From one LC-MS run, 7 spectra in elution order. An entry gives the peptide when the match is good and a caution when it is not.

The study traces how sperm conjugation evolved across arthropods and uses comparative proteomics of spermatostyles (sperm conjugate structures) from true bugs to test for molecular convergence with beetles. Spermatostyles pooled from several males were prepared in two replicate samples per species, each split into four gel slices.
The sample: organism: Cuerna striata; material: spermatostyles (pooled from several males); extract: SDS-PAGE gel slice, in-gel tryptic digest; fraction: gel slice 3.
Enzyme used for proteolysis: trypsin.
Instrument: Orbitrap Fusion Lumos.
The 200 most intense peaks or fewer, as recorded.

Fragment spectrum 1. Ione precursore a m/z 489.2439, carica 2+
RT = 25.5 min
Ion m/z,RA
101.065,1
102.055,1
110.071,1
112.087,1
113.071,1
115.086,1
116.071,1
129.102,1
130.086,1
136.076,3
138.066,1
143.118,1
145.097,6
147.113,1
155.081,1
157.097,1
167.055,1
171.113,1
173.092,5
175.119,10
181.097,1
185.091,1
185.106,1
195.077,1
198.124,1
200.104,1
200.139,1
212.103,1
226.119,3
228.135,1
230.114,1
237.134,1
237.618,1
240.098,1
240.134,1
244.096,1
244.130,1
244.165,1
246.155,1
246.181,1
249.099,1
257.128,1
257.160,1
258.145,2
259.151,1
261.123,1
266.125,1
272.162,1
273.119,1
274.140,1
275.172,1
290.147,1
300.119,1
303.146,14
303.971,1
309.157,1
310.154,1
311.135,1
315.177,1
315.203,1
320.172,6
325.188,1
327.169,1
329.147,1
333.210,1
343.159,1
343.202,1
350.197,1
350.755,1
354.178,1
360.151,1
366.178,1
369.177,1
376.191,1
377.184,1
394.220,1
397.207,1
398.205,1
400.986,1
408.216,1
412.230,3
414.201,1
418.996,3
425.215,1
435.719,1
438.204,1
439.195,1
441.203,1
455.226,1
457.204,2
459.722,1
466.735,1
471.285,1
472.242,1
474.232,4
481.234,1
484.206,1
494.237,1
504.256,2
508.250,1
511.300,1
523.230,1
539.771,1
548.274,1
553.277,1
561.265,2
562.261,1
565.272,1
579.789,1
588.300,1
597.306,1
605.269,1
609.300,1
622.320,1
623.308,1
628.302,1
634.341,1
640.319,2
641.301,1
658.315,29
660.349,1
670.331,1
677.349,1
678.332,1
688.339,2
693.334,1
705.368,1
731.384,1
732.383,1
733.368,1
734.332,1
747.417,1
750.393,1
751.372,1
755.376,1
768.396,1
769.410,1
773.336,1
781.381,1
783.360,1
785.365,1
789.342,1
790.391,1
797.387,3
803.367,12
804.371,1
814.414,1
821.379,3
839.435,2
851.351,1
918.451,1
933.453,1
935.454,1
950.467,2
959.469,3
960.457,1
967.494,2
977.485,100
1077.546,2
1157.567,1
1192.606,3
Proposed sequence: YRPSPSDR
ID confidence: very strong, 99%
Formula: C41H64N14O14
Explained peaks: 175.119 is y1, 290.147 is y2, 474.232 is y4, 237.618 is y4++, 561.265 is y5, 658.315 is y6, 814.414 is y7, 320.172 is b2, 504.256 is b4, 688.339 is b6, 803.367 is b7, 273.119 is y2-NH3, 360.151 is y3-NH3, 457.204 is y4-NH3, 797.387 is y7-NH3, 303.146 is b2-NH3, 670.331 is b6-H2O, 785.365 is b7-H2O, 660.349 is a6, 977.485 is precursor, 300.119 is internal PSD, 369.177 is internal PSPS, 484.206 is internal PSPSD, 112.087 is immonium R-NH3, 136.076 is immonium Y, 804.371 is b7 isotope

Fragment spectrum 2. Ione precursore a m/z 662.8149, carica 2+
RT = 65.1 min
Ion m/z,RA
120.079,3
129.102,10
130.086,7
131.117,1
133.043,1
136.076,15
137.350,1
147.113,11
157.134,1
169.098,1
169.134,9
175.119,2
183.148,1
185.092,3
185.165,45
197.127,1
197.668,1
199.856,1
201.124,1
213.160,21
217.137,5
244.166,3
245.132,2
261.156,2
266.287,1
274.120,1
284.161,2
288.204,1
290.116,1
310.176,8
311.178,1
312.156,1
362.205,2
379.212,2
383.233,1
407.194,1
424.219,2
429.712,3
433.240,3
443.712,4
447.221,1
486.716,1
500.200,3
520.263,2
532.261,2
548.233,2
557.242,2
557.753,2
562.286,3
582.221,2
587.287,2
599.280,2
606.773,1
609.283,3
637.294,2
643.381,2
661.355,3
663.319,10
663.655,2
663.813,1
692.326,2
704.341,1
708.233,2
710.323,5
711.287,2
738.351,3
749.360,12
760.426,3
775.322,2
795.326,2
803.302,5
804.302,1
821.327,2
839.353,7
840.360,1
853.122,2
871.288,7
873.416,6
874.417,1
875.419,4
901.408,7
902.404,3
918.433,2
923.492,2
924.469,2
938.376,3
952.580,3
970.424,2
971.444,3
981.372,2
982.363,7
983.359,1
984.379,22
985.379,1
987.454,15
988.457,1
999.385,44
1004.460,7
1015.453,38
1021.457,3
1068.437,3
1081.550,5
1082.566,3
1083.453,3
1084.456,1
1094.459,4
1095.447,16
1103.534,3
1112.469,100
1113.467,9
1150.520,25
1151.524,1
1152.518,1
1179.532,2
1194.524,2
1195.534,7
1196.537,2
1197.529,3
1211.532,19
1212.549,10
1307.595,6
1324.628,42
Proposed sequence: LVLC[Carbamidomethyl]ETYNYK + a sodium ion in place of a proton (+21.982 Da) (site open)
ID confidence: strong, 90%
Explained peaks: 147.113 is y1, 310.176 is y2, 424.219 is y3, 587.287 is y4, 839.353 is y6, 999.385 is y7, 500.200 is y7++, 1112.469 is y8, 1211.532 is y9, 213.160 is b2, 637.294 is b5, 738.351 is b6, 901.408 is b7, 1015.453 is b8, 129.102 is y1-H2O, 130.086 is y1-NH3, 407.194 is y3-NH3, 981.372 is y7-H2O, 982.363 is y7-NH3, 1094.459 is y8-H2O, 1095.447 is y8-NH3, 185.165 is a2, 873.416 is a7, 987.454 is a8, 1324.628 is precursor, 274.120 is internal LC[Carbamidomethyl], 133.043 is immonium C(cam), 136.076 is immonium Y, 311.178 is y2 isotope, 840.360 is y6 isotope, 874.417 is a7 isotope, 902.404 is b7 isotope, 983.359 is y7-NH3 isotope, 988.457 is a8 isotope, 1113.467 is y8 isotope

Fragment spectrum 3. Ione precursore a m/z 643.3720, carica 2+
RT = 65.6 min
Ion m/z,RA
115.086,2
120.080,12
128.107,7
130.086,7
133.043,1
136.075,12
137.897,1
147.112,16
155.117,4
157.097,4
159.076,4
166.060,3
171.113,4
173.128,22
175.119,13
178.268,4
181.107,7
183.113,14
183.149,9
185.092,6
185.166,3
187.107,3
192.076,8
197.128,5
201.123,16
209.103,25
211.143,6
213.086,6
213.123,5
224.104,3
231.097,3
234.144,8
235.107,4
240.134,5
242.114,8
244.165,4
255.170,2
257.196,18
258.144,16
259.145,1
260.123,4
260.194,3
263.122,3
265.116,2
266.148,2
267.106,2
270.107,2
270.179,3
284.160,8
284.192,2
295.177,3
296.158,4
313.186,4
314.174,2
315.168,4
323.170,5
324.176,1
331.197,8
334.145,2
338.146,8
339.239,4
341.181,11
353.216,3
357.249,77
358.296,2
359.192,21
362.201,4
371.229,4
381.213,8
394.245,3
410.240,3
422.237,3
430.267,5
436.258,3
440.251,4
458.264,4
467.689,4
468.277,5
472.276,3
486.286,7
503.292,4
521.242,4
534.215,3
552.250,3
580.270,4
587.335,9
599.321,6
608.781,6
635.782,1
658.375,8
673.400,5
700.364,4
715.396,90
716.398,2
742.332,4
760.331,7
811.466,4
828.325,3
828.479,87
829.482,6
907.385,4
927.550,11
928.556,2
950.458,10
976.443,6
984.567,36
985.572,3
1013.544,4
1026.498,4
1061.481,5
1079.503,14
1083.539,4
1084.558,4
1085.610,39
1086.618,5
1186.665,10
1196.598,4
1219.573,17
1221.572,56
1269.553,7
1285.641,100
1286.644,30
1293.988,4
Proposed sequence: VTTGVLGATEPLK
ID confidence: very strong, 99%
Formula: C57H100N14O19
Explained peaks: 147.112 is y1, 260.194 is y2, 357.249 is y3, 486.286 is y4, 587.335 is y5, 658.375 is y6, 715.396 is y7, 828.479 is y8, 927.550 is y9, 984.567 is y10, 1085.610 is y11, 1186.665 is y12, 201.123 is b2, 359.192 is b4, 458.264 is b5, 130.086 is y1-NH3, 339.239 is y3-H2O, 468.277 is y4-H2O, 183.113 is b2-H2O, 284.160 is b3-H2O, 341.181 is b4-H2O, 440.251 is b5-H2O, 173.128 is a2, 331.197 is a4, 430.267 is a5, 157.097 is internal GV, 159.076 is internal TG, 171.113 is internal LG, 183.149 is internal PL-CO, 211.143 is internal PL, 213.086 is internal TE-H2O, 231.097 is internal TE, 240.134 is internal TGV-H2O, 242.114 is internal TTG-H2O, 258.144 is internal TGV, 260.123 is internal TTG, 270.179 is internal GVL, 371.229 is internal TGVL, 259.145 is internal TGV isotope, 716.398 is y7 isotope, 829.482 is y8 isotope, 928.556 is y9 isotope, 985.572 is y10 isotope, 1086.618 is y11 isotope

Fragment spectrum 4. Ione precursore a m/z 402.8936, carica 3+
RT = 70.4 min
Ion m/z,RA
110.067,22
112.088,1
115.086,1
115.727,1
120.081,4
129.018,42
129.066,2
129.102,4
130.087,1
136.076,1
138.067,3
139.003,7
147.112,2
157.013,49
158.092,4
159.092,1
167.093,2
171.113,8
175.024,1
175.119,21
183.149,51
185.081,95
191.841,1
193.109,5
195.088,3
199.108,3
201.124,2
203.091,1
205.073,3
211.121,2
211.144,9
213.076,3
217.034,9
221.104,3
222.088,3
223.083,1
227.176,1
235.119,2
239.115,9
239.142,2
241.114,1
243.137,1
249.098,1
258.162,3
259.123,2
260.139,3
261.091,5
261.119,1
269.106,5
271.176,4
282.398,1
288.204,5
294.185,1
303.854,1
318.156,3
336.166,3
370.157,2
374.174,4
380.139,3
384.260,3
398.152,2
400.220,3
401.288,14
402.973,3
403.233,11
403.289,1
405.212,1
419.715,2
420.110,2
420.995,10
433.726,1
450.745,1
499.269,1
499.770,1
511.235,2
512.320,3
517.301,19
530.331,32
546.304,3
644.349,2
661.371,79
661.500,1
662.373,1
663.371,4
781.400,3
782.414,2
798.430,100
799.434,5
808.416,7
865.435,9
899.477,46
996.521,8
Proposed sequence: PLPTHMELLR
ID confidence: very strong, 99%
Formula: C54H91N15O14S
Explained peaks: 175.119 is y1, 288.204 is y2, 401.288 is y3, 530.331 is y4, 661.371 is y5, 798.430 is y6, 899.477 is y7, 211.144 is b2, 546.304 is b5, 158.092 is y1-NH3, 271.176 is y2-NH3, 384.260 is y3-NH3, 512.320 is y4-H2O, 644.349 is y5-NH3, 781.400 is y6-NH3, 183.149 is a2, 171.113 is internal PT-CO, 199.108 is internal PT, 211.121 is internal TH-CO, 221.104 is internal TH-H2O, 227.176 is internal LL, 239.115 is internal TH, 241.114 is internal HM-CO, 261.091 is internal ME, 269.106 is internal HM, 318.156 is internal PTH-H2O, 336.166 is internal PTH, 370.157 is internal THM, 374.174 is internal MEL, 380.139 is internal HME-H2O, 398.152 is internal HME, 511.235 is internal HMEL, 112.088 is immonium R-NH3, 662.373 is y5 isotope, 799.434 is y6 isotope

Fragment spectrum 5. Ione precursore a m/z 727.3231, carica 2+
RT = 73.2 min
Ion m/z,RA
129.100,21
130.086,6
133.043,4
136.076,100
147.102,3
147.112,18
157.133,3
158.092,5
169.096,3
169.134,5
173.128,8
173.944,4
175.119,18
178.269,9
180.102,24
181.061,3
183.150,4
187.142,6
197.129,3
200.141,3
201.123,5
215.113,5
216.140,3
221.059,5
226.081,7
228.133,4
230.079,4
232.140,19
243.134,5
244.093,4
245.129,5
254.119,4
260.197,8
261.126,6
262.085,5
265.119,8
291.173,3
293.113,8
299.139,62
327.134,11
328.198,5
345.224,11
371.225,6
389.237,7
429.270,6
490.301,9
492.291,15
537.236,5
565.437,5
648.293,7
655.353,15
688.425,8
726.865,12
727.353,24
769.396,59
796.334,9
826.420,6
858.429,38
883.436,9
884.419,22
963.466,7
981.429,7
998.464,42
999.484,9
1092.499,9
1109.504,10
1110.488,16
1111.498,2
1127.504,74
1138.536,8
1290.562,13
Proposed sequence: YYENN[Deamidated]NYFLGR
ID confidence: strong, 95%
Formula: C67H88N16O21
Explained peaks: 175.119 is y1, 232.140 is y2, 345.224 is y3, 492.291 is y4, 655.353 is y5, 769.396 is y6, 884.419 is y7, 998.464 is y8, 1127.504 is y9, 1290.562 is y10, 327.134 is b2, 158.092 is y1-NH3, 215.113 is y2-NH3, 328.198 is y3-NH3, 981.429 is y8-NH3, 1109.504 is y9-H2O, 1110.488 is y9-NH3, 299.139 is a2, 226.081 is internal EN-H2O, 244.093 is internal EN, 265.119 is internal YE-CO, 293.113 is internal YE, 136.076 is immonium Y, 1111.498 is y9-NH3 isotope

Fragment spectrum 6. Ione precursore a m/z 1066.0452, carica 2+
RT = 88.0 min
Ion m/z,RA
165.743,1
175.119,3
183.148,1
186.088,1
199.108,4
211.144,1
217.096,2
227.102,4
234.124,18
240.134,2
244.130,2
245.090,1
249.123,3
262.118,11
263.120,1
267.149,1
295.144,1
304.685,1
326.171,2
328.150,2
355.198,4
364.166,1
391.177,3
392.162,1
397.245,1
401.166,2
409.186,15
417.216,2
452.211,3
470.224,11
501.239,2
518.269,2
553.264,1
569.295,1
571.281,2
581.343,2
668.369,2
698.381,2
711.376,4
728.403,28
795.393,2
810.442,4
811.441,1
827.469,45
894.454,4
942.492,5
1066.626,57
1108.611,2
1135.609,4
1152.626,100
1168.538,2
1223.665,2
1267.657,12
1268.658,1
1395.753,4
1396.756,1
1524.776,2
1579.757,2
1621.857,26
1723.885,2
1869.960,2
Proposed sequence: unassigned

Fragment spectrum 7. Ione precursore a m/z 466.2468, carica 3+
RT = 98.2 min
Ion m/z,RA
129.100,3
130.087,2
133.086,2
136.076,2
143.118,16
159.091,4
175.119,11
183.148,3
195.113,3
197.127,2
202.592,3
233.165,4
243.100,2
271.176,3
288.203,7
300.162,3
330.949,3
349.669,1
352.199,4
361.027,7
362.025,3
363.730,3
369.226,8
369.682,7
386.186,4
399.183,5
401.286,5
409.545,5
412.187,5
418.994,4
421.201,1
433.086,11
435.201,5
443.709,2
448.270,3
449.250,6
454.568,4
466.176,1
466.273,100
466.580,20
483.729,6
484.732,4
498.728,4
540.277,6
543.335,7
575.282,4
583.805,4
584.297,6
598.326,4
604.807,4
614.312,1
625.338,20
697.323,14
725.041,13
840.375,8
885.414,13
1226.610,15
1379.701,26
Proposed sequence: GLFIIDGNQILR plus a calcium ion in place of two protons (+37.947 Da), site not determined
ID confidence: strong, 90%
Explained peaks: 175.119 is y1, 288.203 is y2, 401.286 is y3, 483.729 is y8++, 540.277 is y9++, 1226.610 is y10, 409.545 is y10+++, 697.323 is b6, 271.176 is y2-NH3, 604.807 is y10-H2O++, 143.118 is a2